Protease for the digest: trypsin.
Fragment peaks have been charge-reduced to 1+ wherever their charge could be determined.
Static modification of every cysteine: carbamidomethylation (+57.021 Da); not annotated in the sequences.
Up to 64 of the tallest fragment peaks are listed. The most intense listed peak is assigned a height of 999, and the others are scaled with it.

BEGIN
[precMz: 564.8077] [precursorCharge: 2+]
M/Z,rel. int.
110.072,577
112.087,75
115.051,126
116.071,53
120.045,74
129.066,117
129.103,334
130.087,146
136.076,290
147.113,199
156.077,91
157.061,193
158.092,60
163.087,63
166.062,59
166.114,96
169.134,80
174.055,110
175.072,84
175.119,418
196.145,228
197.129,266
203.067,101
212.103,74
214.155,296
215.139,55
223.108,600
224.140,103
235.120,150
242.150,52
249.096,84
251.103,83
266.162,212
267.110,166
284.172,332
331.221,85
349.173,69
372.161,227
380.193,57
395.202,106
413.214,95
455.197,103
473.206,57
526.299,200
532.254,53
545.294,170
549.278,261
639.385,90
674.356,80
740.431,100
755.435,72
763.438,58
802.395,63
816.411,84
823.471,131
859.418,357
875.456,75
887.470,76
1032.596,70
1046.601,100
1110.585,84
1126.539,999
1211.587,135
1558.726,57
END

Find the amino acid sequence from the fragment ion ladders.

The precursor at m/z 564.8077, charge 2+, has a neutral mass of 1127.601 Da.

y series, C-terminal residue first, counted from water plus a proton (19.018):
y1 147.113: +128.095 = K
y2 284.172: +137.059 = H
y3 413.214: +129.042 = E
y4 526.299: +113.085 = L/I
y5 639.385: +113.086 = L/I
y6 740.431: +101.046 = T
y7 887.470: +147.039 = M(+15.99)
Subtracting the last y ion from MH+: 241.14 = a gap that may be L/I + Q (this step gives no order)

Reading, N- to C-terminus: (241.14 Da)M(+15.99)TLLEHK (unresolved stretches are given as masses). L is written for L/I.

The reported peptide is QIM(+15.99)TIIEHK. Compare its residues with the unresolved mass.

241.14 = QI (calculated 241.143)
The whole peptide comes to 1127.601 Da, against 1127.601 measured.

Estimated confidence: 99%
Fragment assignments: 147.113 y1 | 284.172 y2 | 413.214 y3 | 526.299 y4 | 639.385 y5 | 740.431 y6 | 887.470 y7 | 242.150 b2 | 129.103 y1-H2O | 130.087 y1-NH3 | 266.162 y2-H2O | 395.202 y3-H2O | 823.471 y7-CH4SO | 224.140 b2-H2O | 372.161 b3-NH3 | 473.206 b4-NH3 | 214.155 a2 | 380.193 internal-IEH | 110.072 immonium H